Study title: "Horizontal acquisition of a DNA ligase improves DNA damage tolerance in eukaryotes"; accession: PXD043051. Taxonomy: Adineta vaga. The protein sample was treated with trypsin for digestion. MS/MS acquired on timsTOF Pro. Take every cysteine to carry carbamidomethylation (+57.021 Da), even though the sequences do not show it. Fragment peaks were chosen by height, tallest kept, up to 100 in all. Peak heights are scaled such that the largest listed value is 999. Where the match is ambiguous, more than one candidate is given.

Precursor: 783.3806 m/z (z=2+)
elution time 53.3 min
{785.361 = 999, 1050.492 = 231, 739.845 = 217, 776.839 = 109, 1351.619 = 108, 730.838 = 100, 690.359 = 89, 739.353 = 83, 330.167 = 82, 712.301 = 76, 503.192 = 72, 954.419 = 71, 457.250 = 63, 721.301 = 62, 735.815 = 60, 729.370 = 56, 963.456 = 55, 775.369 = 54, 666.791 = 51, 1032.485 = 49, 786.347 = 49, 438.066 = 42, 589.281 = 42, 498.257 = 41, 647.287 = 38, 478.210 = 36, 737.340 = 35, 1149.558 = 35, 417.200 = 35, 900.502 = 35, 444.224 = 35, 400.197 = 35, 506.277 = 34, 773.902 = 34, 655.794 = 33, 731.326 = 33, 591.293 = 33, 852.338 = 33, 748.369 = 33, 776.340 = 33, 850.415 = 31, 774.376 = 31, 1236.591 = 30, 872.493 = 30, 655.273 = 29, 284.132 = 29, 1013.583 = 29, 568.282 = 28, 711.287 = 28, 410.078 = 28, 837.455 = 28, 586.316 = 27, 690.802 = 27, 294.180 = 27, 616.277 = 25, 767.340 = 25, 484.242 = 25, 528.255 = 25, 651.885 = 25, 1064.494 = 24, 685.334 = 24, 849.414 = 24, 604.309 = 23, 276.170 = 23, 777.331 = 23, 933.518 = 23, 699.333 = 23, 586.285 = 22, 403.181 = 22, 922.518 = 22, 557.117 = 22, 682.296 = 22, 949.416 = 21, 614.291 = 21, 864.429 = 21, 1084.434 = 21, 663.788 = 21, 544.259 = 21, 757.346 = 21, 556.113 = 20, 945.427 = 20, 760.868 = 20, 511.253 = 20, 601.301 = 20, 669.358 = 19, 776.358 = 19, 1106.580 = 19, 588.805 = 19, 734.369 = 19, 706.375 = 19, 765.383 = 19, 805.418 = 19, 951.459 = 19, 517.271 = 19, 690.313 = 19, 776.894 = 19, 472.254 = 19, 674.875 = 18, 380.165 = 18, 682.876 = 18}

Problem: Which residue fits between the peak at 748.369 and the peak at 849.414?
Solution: It works out to 101.045, which fits threonine (T) (residue mass 101.048).

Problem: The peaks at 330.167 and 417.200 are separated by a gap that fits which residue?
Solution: Between the peaks lies a gap of 87.033, matching serine (S), for which the residue mass is 87.032.

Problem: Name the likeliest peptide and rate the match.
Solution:
#1 TLDSVSNTYQYFK | almost certain

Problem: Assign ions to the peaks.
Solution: y(2)-18 = 276.170, y(2) = 294.180, b(3) = 330.167, b(4) = 417.200, y(3) = 457.250, b(5)-18 = 498.257, y(4)-17 = 568.282, b(7)-18 = 699.333, y(5) = 748.369, precursor-18^2 = 774.376, y(6) = 849.414, y(7) = 963.456, y(8)-18 = 1032.485, y(8) = 1050.492, y(9) = 1149.558, y(10) = 1236.591, y(11) = 1351.619